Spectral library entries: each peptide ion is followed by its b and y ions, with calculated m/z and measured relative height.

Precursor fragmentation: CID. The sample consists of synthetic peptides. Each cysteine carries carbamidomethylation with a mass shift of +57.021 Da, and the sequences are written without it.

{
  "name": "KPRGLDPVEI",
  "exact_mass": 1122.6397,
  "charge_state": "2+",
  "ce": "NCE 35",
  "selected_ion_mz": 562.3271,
  "peak_list": [[226.155,1,"b2+"],[261.145,5,"y2+"],[334.198,1,"b6++"],[360.213,1,"y3+"],[382.256,2,"b3+"],[382.724,2,"b7++"],[432.259,23,"b8++"],[439.278,3,"b4+"],[457.266,47,"y4+"],[496.780,100,"b9++"],[498.280,3,"y9++"],[552.362,5,"b5+"],[572.293,1,"y5+"],[667.389,73,"b6+"],[685.377,1,"y6+"],[742.398,1,"y7+"],[764.441,1,"b7+"],[863.510,19,"b8+"],[898.499,2,"y8+"],[992.552,2,"b9+"],[995.552,3,"y9+"]]
}

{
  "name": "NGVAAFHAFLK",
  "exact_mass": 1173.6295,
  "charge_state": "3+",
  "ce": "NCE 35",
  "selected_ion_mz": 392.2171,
  "peak_list": [[147.113,1,"y1+"],[172.072,3,"b2+"],[204.136,1,"y3++"],[239.655,1,"y4++"],[260.197,1,"y2+"],[271.140,10,"b3+"],[308.184,1,"y5++"],[342.177,2,"b4+"],[349.174,1,"b7++"],[381.719,10,"y6++"],[407.265,1,"y3+"],[413.214,1,"b5+"],[417.237,7,"y7++"],[452.756,100,"y8++"],[458.227,1,"b9++"],[478.302,2,"y4+"],[502.290,11,"y9++"],[514.769,1,"b10++"],[530.801,10,"y10++"],[560.283,1,"b6+"],[615.361,1,"y5+"],[697.342,1,"b7+"],[762.430,1,"y6+"],[833.467,1,"y7+"],[904.504,1,"y8+"],[915.447,1,"b9+"]]
}

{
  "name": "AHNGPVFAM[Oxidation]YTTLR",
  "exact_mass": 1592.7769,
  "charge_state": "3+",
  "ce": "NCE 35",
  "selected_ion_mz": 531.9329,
  "peak_list": [[175.119,5,"y1+"],[195.129,1,"y3++"],[209.103,3,"b2+"],[239.114,1,"b5++"],[245.653,1,"y4++"],[288.203,13,"y2+"],[288.648,13,"b6++"],[323.146,2,"b3+"],[327.184,9,"y5++"],[362.182,12,"b7++"],[380.168,2,"b4+"],[389.251,58,"y3+"],[397.701,38,"b8++"],[400.702,31,"y6++"],[436.221,47,"y7++"],[471.219,99,"b9++"],[477.220,2,"b5+"],[490.298,69,"y4+"],[509.755,56,"y8++"],[552.750,53,"b10++"],[559.289,3,"y9++"],[576.289,39,"b6+"],[603.274,39,"b11++"],[636.326,10,"y11++"],[653.362,100,"y5+"],[693.348,7,"y12++"],[710.340,14,"b13++"],[723.357,41,"b7+"],[794.394,22,"b8+"],[800.397,47,"y6+"],[871.434,17,"y7+"],[941.430,9,"b9+"],[1018.503,3,"y8+"],[1104.493,1,"b10+"],[1117.571,1,"y9+"]]
}

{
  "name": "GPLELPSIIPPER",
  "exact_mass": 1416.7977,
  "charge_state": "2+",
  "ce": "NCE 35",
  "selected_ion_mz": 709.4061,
  "peak_list": [[268.166,2,"b3+"],[304.162,1,"y2+"],[397.208,4,"b4+"],[401.214,2,"y3+"],[406.237,1,"y7++"],[454.764,1,"y8++"],[498.267,84,"y4+"],[510.292,25,"b5+"],[511.306,5,"y9++"],[575.827,1,"y10++"],[607.345,1,"b6+"],[611.351,16,"y5+"],[632.369,1,"y11++"],[680.895,1,"y12++"],[694.377,1,"b7+"],[724.435,2,"y6+"],[807.461,12,"b8+"],[811.467,3,"y7+"],[908.520,100,"y8+"],[920.545,65,"b9+"],[1017.598,2,"b10+"],[1021.604,13,"y9+"],[1114.651,1,"b11+"],[1150.647,5,"y10+"],[1243.693,1,"b12+"],[1263.731,1,"y11+"]]
}

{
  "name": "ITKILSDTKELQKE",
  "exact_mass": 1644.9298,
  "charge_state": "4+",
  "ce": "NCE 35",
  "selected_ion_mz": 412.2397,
  "peak_list": [[138.581,1,"y2++"],[148.060,1,"y1+"],[172.121,1,"b3++"],[202.611,1,"y3++"],[215.139,2,"b2+"],[228.663,1,"b4++"],[259.153,1,"y4++"],[276.155,1,"y2+"],[285.205,1,"b5++"],[292.499,1,"y7+++"],[323.674,1,"y5++"],[328.721,1,"b6++"],[330.842,1,"y8+++"],[334.206,1,"b9+++"],[343.234,1,"b3+"],[359.852,2,"y9+++"],[377.220,1,"b10+++"],[386.234,4,"b7++"],[387.721,1,"y6++"],[397.547,1,"y10+++"],[404.214,1,"y3+"],[435.242,1,"y11+++"],[436.758,1,"b8++"],[438.245,24,"y7++"],[456.318,2,"b4+"],[457.601,1,"b12+++"],[477.940,18,"y12+++"],[500.806,2,"b9++"],[511.623,100,"y13+++"],[517.298,1,"y4+"],[539.275,17,"y9++"],[565.327,1,"b10++"],[569.402,1,"b5+"],[595.817,3,"y10++"],[646.341,1,"y5+"],[652.359,9,"y11++"],[656.434,1,"b6+"],[685.898,1,"b12++"],[716.406,1,"y12++"],[771.461,1,"b7+"],[774.436,1,"y6+"],[872.509,1,"b8+"],[875.483,1,"y7+"],[990.510,1,"y8+"],[1000.604,1,"b9+"],[1077.542,1,"y9+"],[1129.646,1,"b10+"]]
}

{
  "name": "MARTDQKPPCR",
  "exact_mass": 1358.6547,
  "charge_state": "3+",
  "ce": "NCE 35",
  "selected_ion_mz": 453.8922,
  "peak_list": [[168.078,1,"y2++"],[175.119,3,"y1+"],[180.097,1,"b3++"],[203.085,1,"b2+"],[216.605,2,"y3++"],[265.131,37,"y4++"],[288.134,1,"b5++"],[329.179,4,"y5++"],[335.150,2,"y2+"],[352.163,2,"b6++"],[359.186,3,"b3+"],[393.208,38,"y6++"],[416.211,13,"b7++"],[432.202,18,"y3+"],[460.234,1,"b4+"],[464.737,5,"b8++"],[501.245,2,"y8++"],[513.263,2,"b9++"],[529.255,81,"y4+"],[575.261,100,"b5+"],[579.296,5,"y9++"],[593.279,3,"b10++"],[614.814,3,"y10++"],[657.350,1,"y5+"],[703.319,22,"b6+"],[831.414,11,"b7+"]]
}

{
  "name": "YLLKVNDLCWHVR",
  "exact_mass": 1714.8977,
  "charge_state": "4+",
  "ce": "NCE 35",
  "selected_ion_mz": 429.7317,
  "peak_list": [[175.119,1,"y1+"],[206.127,1,"y3++"],[253.124,1,"y5+++"],[274.187,2,"y2+"],[277.155,23,"b2+"],[290.818,1,"y6+++"],[299.166,2,"y4++"],[309.205,1,"b5++"],[329.161,1,"y7+++"],[366.226,1,"b6++"],[367.175,1,"y8+++"],[379.182,4,"y5++"],[390.239,1,"b3+"],[400.198,2,"y9+++"],[411.246,8,"y3+"],[423.740,2,"b7++"],[435.724,7,"y6++"],[442.896,10,"y10+++"],[493.237,4,"y7++"],[514.603,4,"b12+++"],[518.285,100,"y12+++"],[518.334,100,"b4+"],[550.259,7,"y8++"],[560.297,1,"b9++"],[597.326,5,"y4+"],[599.793,30,"y9++"],[617.402,1,"b5+"],[653.337,1,"b10++"],[663.840,6,"y10++"],[720.382,1,"y11++"],[721.866,1,"b11++"],[731.445,1,"b6+"],[757.356,2,"y5+"],[771.400,1,"b12++"],[776.924,1,"y12++"],[846.472,1,"b7+"],[870.440,1,"y6+"],[959.556,1,"b8+"],[985.467,1,"y7+"],[1099.510,1,"y8+"],[1119.587,1,"b9+"]]
}

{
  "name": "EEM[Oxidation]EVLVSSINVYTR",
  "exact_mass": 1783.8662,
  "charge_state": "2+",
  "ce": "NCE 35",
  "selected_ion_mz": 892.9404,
  "peak_list": [[259.092,1,"b2+"],[276.167,3,"y2+"],[406.128,2,"b3+"],[439.230,24,"y3+"],[470.248,1,"y8++"],[535.170,3,"b4+"],[538.298,6,"y4+"],[576.325,1,"y10++"],[634.239,13,"b5+"],[652.341,34,"y5+"],[690.380,1,"y12++"],[747.323,21,"b6+"],[763.898,3,"y13++"],[765.425,20,"y6+"],[828.419,20,"y14++"],[846.391,45,"b7+"],[852.457,38,"y7+"],[933.423,14,"b8+"],[939.489,100,"y8+"],[1020.455,5,"b9+"],[1038.558,46,"y9+"],[1133.539,5,"b10+"],[1151.642,51,"y10+"],[1247.582,4,"b11+"],[1250.710,5,"y11+"],[1346.651,24,"b12+"],[1379.753,2,"y12+"],[1509.714,5,"b13+"],[1526.788,1,"y13+"],[1610.762,3,"b14+"],[1655.831,1,"y14+"]]
}

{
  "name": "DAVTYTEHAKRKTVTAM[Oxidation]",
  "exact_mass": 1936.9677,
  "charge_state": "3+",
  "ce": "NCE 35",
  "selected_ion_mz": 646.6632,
  "peak_list": [[187.071,5,"b2+"],[237.090,3,"y2+"],[286.140,10,"b3+"],[333.678,1,"y6++"],[338.138,2,"y3+"],[387.187,7,"b4+"],[411.729,1,"y7++"],[437.206,1,"y4+"],[459.204,1,"b8++"],[494.722,1,"b9++"],[538.254,1,"y5+"],[550.251,1,"b5+"],[558.770,2,"b10++"],[636.820,1,"b11++"],[651.298,1,"b6+"],[666.349,2,"y6+"],[694.869,37,"y12++"],[700.868,2,"b12++"],[776.401,67,"y13++"],[780.341,1,"b7+"],[800.926,12,"b14++"],[822.450,2,"y7+"],[851.450,10,"b15++"],[876.459,100,"y15++"],[886.968,40,"b16++"],[911.978,1,"y16++"],[917.400,4,"b8+"],[950.545,1,"y8+"],[988.437,1,"b9+"],[1021.582,1,"y9+"],[1116.532,1,"b10+"],[1158.641,1,"y10+"],[1272.633,1,"b11+"],[1287.684,1,"y11+"],[1388.731,1,"y12+"],[1400.728,1,"b12+"]]
}

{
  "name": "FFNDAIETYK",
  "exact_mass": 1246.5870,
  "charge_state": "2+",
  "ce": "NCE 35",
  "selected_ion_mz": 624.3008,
  "peak_list": [[295.144,21,"b2+"],[310.176,4,"y2+"],[409.187,5,"b3+"],[411.224,11,"y3+"],[420.211,1,"y7++"],[477.232,2,"y8++"],[524.214,13,"b4+"],[540.266,30,"y4+"],[550.767,5,"y9++"],[595.251,10,"b5+"],[653.350,26,"y5+"],[708.335,9,"b6+"],[724.388,19,"y6+"],[837.378,4,"b7+"],[839.415,23,"y7+"],[938.425,2,"b8+"],[953.457,100,"y8+"],[1100.526,5,"y9+"],[1101.489,4,"b9+"]]
}